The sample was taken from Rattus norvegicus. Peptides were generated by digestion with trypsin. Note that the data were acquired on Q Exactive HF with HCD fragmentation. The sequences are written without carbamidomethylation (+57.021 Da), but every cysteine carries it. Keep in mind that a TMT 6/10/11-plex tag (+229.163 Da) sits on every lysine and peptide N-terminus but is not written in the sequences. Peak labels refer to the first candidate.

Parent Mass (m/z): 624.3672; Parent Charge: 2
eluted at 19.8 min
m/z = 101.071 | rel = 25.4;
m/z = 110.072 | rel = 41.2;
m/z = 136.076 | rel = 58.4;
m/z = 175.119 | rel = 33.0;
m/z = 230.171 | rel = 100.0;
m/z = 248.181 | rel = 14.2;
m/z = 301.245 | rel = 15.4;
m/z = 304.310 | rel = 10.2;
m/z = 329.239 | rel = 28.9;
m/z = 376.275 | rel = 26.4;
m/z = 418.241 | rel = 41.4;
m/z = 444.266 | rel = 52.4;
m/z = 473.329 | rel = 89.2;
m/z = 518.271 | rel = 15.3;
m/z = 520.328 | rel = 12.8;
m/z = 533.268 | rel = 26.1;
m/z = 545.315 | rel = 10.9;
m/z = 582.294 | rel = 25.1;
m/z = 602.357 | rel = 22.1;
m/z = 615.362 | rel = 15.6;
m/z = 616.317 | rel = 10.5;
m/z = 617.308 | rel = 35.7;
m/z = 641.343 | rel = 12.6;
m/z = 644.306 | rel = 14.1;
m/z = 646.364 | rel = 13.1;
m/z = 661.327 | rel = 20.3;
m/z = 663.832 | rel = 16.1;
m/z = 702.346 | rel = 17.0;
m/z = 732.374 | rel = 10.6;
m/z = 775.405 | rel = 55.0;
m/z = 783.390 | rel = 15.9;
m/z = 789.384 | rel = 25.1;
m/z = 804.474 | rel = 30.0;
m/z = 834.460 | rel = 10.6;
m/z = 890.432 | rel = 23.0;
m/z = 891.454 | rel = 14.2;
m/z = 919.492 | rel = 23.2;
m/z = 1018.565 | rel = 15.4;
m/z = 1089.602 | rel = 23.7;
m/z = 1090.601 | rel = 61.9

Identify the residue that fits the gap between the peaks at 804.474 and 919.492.
For a gap of 115.018, the match is aspartate (D), with residue mass 115.027.

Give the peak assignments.
376.275 is y1 +K, 473.329 is y2 +P, 804.474 is y5 +TTE, 919.492 is y6 +D, 329.239 is b1 +V, 444.266 is b2 +D, 545.315 is b3 +T, 646.364 is b4 +T, 775.405 is b5 +E, 301.245 is a1, 615.362 is precursor-H2O++, 230.171 is whole tag

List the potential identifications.
* VDTTEPK: 99%

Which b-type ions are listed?
b1, b2, b3, b4 and b5.